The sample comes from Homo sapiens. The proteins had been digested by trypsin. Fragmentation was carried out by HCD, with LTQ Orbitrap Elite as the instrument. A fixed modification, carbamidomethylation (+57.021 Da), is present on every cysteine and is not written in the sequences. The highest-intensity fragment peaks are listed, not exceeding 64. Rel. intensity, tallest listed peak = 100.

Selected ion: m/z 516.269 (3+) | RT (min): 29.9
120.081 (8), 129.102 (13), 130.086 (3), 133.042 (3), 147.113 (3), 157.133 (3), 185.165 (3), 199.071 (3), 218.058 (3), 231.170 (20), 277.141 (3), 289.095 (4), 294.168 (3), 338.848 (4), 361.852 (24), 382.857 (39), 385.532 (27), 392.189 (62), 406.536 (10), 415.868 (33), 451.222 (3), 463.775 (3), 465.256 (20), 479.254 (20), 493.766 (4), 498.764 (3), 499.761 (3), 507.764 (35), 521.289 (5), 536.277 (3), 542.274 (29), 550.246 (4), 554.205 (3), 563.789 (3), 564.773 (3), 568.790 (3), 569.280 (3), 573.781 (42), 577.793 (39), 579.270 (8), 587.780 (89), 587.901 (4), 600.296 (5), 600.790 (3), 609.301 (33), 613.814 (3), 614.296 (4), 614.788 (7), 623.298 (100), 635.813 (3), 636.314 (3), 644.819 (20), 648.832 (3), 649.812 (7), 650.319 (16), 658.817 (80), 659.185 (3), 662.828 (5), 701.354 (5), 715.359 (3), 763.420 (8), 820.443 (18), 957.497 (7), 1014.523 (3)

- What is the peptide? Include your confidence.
  HRVQELGHGCAALV, near certain, 99%

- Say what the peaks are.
  231.170 -> y2, 294.168 -> b2, 521.289 -> b4, 763.420 -> b6, 820.443 -> b7, 957.497 -> b8, 479.254 -> b8++, 1014.523 -> b9, 507.764 -> b9++, 587.780 -> b10++, 623.298 -> b11++, 658.817 -> b12++, 715.359 -> b13++, 277.141 -> b2-NH3, 498.764 -> b9-H2O++, 579.270 -> b10-NH3++, 614.296 -> b11-H2O++, 614.788 -> b11-NH3++, 649.812 -> b12-H2O++, 218.058 -> int(GC), 289.095 -> int(GCA), 133.042 -> Imm-C(cam)

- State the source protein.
  Talin-1 (TLN1, Q9Y490), residues 1918 to 1931.